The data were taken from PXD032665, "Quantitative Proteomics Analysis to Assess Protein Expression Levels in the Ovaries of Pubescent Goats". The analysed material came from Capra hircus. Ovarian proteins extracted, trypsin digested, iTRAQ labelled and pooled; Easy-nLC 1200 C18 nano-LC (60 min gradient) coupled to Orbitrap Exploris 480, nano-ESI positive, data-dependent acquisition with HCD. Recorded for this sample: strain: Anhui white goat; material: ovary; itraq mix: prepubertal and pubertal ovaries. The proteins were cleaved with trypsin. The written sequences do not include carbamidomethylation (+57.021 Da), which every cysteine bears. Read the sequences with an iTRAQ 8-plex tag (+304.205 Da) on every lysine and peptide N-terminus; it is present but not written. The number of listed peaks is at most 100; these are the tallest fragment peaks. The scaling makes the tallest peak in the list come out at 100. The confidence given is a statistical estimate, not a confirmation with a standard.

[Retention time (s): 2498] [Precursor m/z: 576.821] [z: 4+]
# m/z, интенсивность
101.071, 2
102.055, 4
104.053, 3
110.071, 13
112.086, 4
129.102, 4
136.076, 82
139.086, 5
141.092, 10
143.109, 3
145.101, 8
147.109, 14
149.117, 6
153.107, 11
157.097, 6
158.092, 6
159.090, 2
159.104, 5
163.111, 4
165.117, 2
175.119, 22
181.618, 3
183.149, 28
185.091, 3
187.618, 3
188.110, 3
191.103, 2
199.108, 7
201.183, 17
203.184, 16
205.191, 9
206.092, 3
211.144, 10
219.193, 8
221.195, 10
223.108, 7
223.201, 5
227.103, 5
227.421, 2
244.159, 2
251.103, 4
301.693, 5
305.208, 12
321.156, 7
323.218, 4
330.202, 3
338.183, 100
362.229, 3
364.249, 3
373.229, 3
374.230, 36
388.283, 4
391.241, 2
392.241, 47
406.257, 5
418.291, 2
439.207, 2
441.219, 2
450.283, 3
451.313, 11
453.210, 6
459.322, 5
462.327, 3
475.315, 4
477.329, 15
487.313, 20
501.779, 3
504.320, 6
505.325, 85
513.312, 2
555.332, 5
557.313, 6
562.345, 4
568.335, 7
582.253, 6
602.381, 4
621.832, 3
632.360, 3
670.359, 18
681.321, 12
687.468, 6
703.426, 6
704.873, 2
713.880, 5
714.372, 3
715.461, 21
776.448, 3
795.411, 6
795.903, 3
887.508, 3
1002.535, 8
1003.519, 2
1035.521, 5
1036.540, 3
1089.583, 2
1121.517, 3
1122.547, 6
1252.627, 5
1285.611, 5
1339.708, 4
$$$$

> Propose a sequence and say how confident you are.
1. SLPIYSPEKVEDYR [0.99]

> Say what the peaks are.
y1: 175.119
y2: 338.183
y3: 453.210
y4: 582.253
y5: 681.321
y6(2+): 557.313
y7(2+): 621.832
y8: 1339.708
y8(2+): 670.359
y9(2+): 713.880
y10(2+): 795.411
b1: 392.241
b2: 505.325
b3: 602.381
b4: 715.461
y1-NH3: 158.092
y2-NH3: 321.156
y9-H2O(2+): 704.873
b2-H2O: 487.313
a1: 364.249
a2: 477.329
a4: 687.468
int SP-CO: 157.097
int LP-CO: 183.149
int SP: 185.091
int PE-CO: 199.108
int LP: 211.144
int YS-CO: 223.108
int PE: 227.103
int YS: 251.103
int KVED: 776.448
int PEKVE: 887.508
int PEKVED: 1002.535
immonium E: 102.055
immonium R-NH3: 112.086
immonium Y: 136.076

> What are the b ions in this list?
b1, b2, b3 and b4.

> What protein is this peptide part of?
Unconventional myosin-Ib (MYO1B, A0A452EH95), residues 64 to 77.